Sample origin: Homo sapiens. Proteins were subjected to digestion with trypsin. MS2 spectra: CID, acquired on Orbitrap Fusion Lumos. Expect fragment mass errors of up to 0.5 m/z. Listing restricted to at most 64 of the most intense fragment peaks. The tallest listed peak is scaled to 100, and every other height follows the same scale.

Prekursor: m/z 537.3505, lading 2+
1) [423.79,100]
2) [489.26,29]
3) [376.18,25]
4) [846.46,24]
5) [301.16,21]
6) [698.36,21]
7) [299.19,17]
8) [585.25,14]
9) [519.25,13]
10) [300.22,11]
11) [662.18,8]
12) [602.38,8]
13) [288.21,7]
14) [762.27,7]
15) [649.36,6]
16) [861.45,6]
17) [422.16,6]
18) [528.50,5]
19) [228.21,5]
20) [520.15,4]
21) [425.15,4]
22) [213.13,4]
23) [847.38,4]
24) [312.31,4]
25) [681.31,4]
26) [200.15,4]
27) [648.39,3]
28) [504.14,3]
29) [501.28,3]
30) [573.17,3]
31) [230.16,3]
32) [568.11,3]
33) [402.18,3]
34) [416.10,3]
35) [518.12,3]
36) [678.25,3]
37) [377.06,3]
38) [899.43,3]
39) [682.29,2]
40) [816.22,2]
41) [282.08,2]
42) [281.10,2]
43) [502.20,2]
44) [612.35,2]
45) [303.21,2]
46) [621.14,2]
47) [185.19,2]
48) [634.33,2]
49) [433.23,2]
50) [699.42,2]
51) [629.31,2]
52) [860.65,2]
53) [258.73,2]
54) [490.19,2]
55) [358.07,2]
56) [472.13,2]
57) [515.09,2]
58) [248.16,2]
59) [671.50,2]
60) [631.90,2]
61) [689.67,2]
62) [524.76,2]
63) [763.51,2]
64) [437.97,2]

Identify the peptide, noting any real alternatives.
NLPFLIK(+229.16)
ID confidence: 90%

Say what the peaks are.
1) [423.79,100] [y5++]
2) [489.26,29] [y2+]
3) [376.18,25] [y1+]
4) [846.46,24] [y5+]
5) [301.16,21] [unknown]
6) [698.36,21] [b6+]
7) [299.19,17] [unknown]
8) [585.25,14] [b5+]
9) [519.25,13] [unknown]
10) [300.22,11] [unknown]
11) [662.18,8] [unknown]
12) [602.38,8] [y3+]
13) [288.21,7] [unknown]
14) [762.27,7] [unknown]
15) [649.36,6] [unknown]
16) [861.45,6] [unknown]
17) [422.16,6] [unknown]
18) [528.50,5] [unknown]
19) [228.21,5] [unknown]
20) [520.15,4] [unknown]
21) [425.15,4] [unknown]
22) [213.13,4] [unknown]
23) [847.38,4] [y5+ iso1]
24) [312.31,4] [unknown]
25) [681.31,4] [b6-NH3+]
26) [200.15,4] [a2+]
27) [648.39,3] [unknown]
28) [504.14,3] [unknown]
29) [501.28,3] [unknown]
30) [573.17,3] [unknown]
31) [230.16,3] [unknown]
32) [568.11,3] [unknown]
33) [402.18,3] [unknown]
34) [416.10,3] [unknown]
35) [518.12,3] [unknown]
36) [678.25,3] [unknown]
37) [377.06,3] [y1+ iso1]
38) [899.43,3] [unknown]
39) [682.29,2] [unknown]
40) [816.22,2] [unknown]
41) [282.08,2] [unknown]
42) [281.10,2] [unknown]
43) [502.20,2] [unknown]
44) [612.35,2] [unknown]
45) [303.21,2] [unknown]
46) [621.14,2] [unknown]
47) [185.19,2] [unknown]
48) [634.33,2] [unknown]
49) [433.23,2] [unknown]
50) [699.42,2] [b6+ iso1]
51) [629.31,2] [unknown]
52) [860.65,2] [unknown]
53) [258.73,2] [unknown]
54) [490.19,2] [y2+ iso1]
55) [358.07,2] [unknown]
56) [472.13,2] [b4+]
57) [515.09,2] [unknown]
58) [248.16,2] [unknown]
59) [671.50,2] [unknown]
60) [631.90,2] [unknown]
61) [689.67,2] [unknown]
62) [524.76,2] [unknown]
63) [763.51,2] [unknown]
64) [437.97,2] [unknown]

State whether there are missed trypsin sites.
No, none.